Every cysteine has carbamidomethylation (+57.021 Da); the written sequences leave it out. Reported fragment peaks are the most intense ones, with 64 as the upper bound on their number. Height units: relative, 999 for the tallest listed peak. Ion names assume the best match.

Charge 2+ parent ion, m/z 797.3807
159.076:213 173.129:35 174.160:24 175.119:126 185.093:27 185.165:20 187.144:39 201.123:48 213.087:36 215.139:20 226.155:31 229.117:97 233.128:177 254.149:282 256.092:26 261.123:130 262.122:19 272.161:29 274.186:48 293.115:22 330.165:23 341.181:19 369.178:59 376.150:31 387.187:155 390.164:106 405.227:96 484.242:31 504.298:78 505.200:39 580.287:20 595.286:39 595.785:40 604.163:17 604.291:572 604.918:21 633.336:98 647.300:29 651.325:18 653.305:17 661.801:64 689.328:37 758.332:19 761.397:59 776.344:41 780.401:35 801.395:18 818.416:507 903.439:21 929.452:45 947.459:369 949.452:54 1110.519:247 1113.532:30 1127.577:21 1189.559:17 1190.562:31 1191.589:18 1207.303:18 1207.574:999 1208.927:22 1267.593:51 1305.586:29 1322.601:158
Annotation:
- 175.119: y(1)
- 274.186: y(2)
- 405.227: y(3)
- 504.298: y(4)
- 633.336: y(5)
- 761.397: y(6)
- 818.416: y(7)
- 947.459: y(8)
- 1110.519: y(9)
- 1207.574: y(10)
- 604.291: y(10)(2+)
- 1322.601: y(11)
- 661.801: y(11)(2+)
- 159.076: b(2)
- 272.161: b(3)
- 387.187: b(4)
- 484.242: b(5)
- 647.300: b(6)
- 776.344: b(7)
- 801.395: y(7)-NH3
- 929.452: y(8)-H2O
- 595.286: y(10)-H2O(2+)
- 1305.586: y(11)-NH3
- 254.149: b(3)-H2O
- 369.178: b(4)-H2O
- 758.332: b(7)-H2O
- 185.093: DP-CO internal
- 187.144: TL-CO internal
- 201.123: LD-CO internal
- 213.087: DP internal
- 215.139: TL internal
- 229.117: LD internal
- 233.128: PY-CO internal
- 261.123: PY internal
- 293.115: YE internal
- 330.165: TLD internal
- 376.150: DPY internal
- 390.164: PYE internal
- 595.785: y(10)-H2O(2+) iso1
Rank 1: GTLDPYEGQEVMVR - 99%
Chemical formula: C68H108N18O24S
Theoretical neutral mass: 1592.7505 Da
Precursor mass error: -2.3 ppm
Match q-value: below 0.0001
Order not fixed by the main ion series: G1-T2

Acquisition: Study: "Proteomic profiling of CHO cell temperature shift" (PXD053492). Sample source (organism): Cricetulus griseus. Recorded for this sample: strain: CHO-K1 (monoclonal antibody producing); material: cells; medium: SFM-II; treatment: 37 °C (no shift). Digestion protease: trypsin. Tandem mass spectra were obtained on Orbitrap Eclipse by means of HCD fragmentation.